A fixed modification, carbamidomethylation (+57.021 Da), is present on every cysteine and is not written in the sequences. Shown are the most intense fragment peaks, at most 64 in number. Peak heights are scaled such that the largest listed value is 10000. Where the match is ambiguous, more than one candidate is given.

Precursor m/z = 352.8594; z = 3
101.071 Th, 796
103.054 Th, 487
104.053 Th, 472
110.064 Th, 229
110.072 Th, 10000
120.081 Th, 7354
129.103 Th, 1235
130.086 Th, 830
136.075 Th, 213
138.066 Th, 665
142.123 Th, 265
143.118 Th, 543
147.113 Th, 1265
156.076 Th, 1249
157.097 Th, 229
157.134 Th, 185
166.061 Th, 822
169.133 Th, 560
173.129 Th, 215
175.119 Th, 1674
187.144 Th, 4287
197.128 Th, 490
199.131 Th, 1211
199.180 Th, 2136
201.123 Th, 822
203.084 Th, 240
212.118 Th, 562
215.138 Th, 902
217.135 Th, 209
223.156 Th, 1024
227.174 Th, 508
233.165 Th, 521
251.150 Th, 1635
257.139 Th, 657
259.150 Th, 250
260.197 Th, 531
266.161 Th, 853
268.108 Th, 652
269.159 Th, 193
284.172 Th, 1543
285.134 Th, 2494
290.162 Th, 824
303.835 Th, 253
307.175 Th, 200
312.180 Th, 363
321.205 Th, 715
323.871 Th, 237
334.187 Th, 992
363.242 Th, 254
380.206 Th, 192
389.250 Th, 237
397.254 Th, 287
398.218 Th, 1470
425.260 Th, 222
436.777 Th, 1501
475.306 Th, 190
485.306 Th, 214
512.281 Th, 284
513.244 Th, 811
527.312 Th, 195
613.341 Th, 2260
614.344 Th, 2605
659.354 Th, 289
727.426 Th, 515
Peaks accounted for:
147.11: y1 +K
284.17: y2 +H
397.25: y3 +I
199.13: y3(2+)
512.28: y4 +D
659.35: y5 +F
303.84: y7(3+) +HL
285.13: b2 +FH
398.22: b3 +L
129.10: y1-H2O
130.09: y1-NH3
266.16: y2-H2O
380.21: b3-H2O
257.14: a2
223.16: int(HL-CO)
251.15: int(HL)
513.24: int(HLFD)
110.07: immonium H
120.08: immonium F
Top hit: FHLFDIHK - secure, 99%
Elemental formula: C52H73N13O11; Calculated monoisotopic mass: 1055.5553 Da; Mass error: +1.1 ppm; Cleavages seen: 7 of 7

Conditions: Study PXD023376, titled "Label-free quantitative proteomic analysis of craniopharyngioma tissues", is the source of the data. Species sampled: Homo sapiens. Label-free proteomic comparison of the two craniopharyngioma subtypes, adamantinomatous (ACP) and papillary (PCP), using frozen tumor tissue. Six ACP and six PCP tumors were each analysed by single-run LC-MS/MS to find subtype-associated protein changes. Sample conditions: material: tumor tissue; clinical group: adamantinomatous craniopharyngioma. Proteins were subjected to digestion with trypsin. The peptide ions were fragmented by HCD; the mass spectrometer was Q Exactive Plus.